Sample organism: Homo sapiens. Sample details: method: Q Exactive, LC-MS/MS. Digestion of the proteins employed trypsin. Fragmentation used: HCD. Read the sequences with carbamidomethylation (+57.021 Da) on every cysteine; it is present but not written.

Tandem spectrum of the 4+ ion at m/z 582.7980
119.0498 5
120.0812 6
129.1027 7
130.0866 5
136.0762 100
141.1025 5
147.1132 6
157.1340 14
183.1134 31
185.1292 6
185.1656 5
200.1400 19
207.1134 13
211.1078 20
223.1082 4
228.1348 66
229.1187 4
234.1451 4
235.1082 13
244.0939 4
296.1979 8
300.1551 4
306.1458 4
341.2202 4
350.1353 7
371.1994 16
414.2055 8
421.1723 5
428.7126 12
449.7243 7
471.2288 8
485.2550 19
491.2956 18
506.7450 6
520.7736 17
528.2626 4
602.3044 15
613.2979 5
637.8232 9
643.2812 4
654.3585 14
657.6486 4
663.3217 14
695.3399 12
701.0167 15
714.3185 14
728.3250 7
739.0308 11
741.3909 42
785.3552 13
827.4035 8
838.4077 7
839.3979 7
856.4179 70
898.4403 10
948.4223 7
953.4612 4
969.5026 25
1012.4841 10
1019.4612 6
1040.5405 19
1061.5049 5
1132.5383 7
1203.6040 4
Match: LNIARNEQDAYAIN[Deamidated]SYTRSK (confidence 99%)
Modifications: deamidation on N14 | Molecular formula: C99H158N30O35 | Explained intensity: 77% | Cleavages seen: 14 of 19 | Taxon: Homo sapiens | Measured neutral mass: 2327.163 Da
Interpreted peaks: y_1 (147.11), y_2 (234.15), y_4 (491.30), y_5 (654.36), y_6 (741.39), y_6²⁺ (371.20), y_7 (856.42), y_7²⁺ (428.71), y_8 (969.50), y_8²⁺ (485.26), y_9 (1040.54), y_9²⁺ (520.77), y_10 (1203.60), y_10²⁺ (602.30), y_11²⁺ (637.82), y_12²⁺ (695.34), y_17³⁺ (663.32), y_18³⁺ (701.02), y_19³⁺ (739.03), b_2 (228.13), b_3 (341.22), y_1-H2O (129.10), y_1-NH3 (130.09), y_7-H2O (838.41), y_7-NH3 (839.40), b_2-NH3 (211.11), a_2 (200.14), internal IA-CO (157.13), internal IA (185.13), internal AY-CO (207.11), internal IN[Deamidated] (229.12), internal AY (235.11), internal NE (244.09), internal AIN[Deamidated] (300.16), internal AYA (306.15), internal DAY (350.14), internal DAYA (421.17), internal ARNE (471.23), imm. Y (136.08)